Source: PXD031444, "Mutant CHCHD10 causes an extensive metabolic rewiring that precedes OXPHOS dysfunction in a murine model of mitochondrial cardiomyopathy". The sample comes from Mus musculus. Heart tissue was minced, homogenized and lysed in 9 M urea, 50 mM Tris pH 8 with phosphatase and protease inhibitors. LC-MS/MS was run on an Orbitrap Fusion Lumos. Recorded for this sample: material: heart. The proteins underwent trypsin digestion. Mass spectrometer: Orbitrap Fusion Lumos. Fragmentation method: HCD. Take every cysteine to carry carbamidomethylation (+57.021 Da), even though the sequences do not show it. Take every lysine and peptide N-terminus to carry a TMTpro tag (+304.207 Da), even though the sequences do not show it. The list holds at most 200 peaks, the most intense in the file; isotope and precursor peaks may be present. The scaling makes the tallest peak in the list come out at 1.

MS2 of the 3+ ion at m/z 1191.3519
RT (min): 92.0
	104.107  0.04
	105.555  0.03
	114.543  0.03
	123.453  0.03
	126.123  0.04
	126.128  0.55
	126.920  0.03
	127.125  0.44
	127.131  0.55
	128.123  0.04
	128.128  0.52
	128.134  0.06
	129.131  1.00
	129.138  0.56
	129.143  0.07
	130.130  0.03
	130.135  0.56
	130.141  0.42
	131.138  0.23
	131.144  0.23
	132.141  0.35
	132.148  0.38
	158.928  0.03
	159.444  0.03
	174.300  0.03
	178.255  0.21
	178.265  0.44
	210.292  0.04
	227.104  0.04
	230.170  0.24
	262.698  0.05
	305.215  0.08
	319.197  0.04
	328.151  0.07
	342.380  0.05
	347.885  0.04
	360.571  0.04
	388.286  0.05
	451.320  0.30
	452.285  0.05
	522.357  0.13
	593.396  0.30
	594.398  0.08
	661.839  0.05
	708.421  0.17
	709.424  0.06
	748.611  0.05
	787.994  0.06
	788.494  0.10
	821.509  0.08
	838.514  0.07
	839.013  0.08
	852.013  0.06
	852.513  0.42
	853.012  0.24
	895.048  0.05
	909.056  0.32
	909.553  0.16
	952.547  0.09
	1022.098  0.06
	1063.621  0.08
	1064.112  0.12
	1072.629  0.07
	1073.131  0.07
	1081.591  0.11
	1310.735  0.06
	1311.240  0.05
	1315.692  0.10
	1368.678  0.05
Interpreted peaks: 451.320 [y(1) +K], 522.357 [y(2) +A], 593.396 [y(3) +A], 708.421 [y(4) +D], 821.509 [y(5) +L], 952.547 [y(6) +M], 1081.591 [y(7) +E], 1315.692 [y(9) +SF], 452.285 [b(1) +F], 787.994 [b(5)++], 852.513 [b(6)++ +E], 909.056 [b(7)++ +I], 1022.098 [b(9)++ +PE], 1072.629 [b(10)++ +T], 1310.735 [b(14)++], 1063.621 [b(10)-H2O++], 1064.112 [b(10)-NH3++], 227.104 [PE internal], 328.151 [PET internal], 305.215 [cleaved tag], 126.123 [reporter ion], 126.128 [reporter ion], 127.125 [reporter ion], 127.131 [reporter ion], 128.123 [reporter ion], 128.128 [reporter ion], 128.134 [reporter ion], 129.131 [reporter ion], 129.138 [reporter ion], 129.143 [reporter ion], 130.130 [reporter ion], 130.135 [reporter ion], 130.141 [reporter ion], 131.138 [reporter ion], 131.144 [reporter ion], 132.141 [reporter ion], 132.148 [reporter ion], 594.398 [y(3) M+1], 709.424 [y(4) M+1], 788.494 [b(5)++ M+1], 853.012 [b(6)++ M+1], 909.553 [b(7)++ M+1], 1073.131 [b(10)++ M+1], 1311.240 [b(14)++ M+1]
Best candidate: FKKEEEIPETISFEMLDAAK [0.90]
Modified residues: only the fixed ones | Elemental formula: C138[13C]28H267N27[15N]8O47S | Precursor mass error: +9.4 ppm | From protein: Protein FAM162A (Fam162a, Q9D6U8) | Protein positions: 78-97 | Species: Mus musculus | Neutral mass: 3571.034 Da | Order taken from the database: K2-E5, P8-E9, S12-F13